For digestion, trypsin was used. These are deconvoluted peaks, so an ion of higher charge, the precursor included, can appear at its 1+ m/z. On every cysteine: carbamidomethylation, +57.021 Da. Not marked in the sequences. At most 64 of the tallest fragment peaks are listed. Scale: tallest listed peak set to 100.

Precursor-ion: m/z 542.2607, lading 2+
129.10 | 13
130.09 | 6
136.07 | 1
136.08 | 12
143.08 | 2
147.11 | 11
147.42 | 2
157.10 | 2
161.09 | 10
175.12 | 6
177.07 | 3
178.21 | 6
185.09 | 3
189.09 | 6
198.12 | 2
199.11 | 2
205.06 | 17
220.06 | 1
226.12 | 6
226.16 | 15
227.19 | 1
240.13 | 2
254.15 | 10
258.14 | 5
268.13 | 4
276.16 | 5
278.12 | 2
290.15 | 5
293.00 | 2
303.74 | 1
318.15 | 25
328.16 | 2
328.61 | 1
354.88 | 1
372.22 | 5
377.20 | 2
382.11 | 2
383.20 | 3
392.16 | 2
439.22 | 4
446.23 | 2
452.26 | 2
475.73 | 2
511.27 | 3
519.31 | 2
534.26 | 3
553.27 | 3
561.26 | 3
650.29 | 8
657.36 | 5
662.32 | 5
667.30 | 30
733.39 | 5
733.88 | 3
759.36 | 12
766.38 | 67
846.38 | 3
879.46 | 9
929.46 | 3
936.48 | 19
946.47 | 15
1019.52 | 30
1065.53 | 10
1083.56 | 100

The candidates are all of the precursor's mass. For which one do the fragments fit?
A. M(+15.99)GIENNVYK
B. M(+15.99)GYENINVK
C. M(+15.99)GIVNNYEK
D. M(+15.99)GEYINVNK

C fits best. Matched b and y ions per candidate: 6 for A, 4 for B, 10 for C and 4 for D.

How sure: very strong, 99%
Fragment ions:
m/z 766.38: y_6
m/z 667.30: y_5
m/z 318.15: b_3
m/z 936.48: y_8
m/z 205.06: b_2
m/z 129.10: y_1-18
m/z 136.08: imm. Y
m/z 147.11: y_1
m/z 254.15: b_3-64
m/z 879.46: y_7
m/z 650.29: y_5-17
m/z 130.09: y_1-17
m/z 258.14: y_2-18
m/z 290.15: a_3
m/z 276.16: y_2
m/z 439.22: y_3
m/z 268.13: y_4-18(2+)
m/z 177.07: a_2
m/z 553.27: y_4
m/z 328.16: internal VNN
m/z 392.16: internal NNY
m/z 278.12: internal NY